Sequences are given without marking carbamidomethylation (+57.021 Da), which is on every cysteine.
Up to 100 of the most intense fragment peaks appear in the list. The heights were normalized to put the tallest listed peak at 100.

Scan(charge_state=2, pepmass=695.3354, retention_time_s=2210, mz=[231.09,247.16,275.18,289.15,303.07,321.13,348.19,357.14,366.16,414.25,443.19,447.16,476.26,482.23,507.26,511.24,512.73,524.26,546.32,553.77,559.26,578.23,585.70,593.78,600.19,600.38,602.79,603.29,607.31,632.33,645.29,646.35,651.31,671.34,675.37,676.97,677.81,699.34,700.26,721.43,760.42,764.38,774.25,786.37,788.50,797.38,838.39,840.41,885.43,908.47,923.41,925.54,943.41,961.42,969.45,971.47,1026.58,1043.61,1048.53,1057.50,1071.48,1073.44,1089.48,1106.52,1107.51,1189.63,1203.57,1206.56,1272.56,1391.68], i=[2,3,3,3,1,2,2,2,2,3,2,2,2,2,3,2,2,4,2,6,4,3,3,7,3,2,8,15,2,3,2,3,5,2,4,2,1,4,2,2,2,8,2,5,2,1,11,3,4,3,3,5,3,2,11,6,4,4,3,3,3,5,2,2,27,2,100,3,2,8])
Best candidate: SVPHMSFVWGDK
P(correct): 99%
Molecular formula: C64H92N16O17S | Monoisotopic mass: 1388.6547 Da | Precursor error: +1.1 ppm | Share of listed intensity explained: 42% | Bonds covered: 6 of 11 | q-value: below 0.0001 | Order taken from the database: S1-V2, S6-F7, W9-K12
Peak labels: 553.77 = y9++ | 593.78 = y10-NH3++ | 699.34 = int(PHMSFV) | 786.37 = b7 | 838.39 = y7 | 885.43 = b8 | 969.45 = y8 | 1089.48 = y9-NH3 | 1106.52 = y9 | 1203.57 = y10

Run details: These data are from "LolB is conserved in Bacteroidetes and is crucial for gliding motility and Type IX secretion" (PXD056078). The sample under study is from Flavobacterium johnsoniae. Proteolysis was carried out with trypsin. Note that the instrument was timsTOF Pro.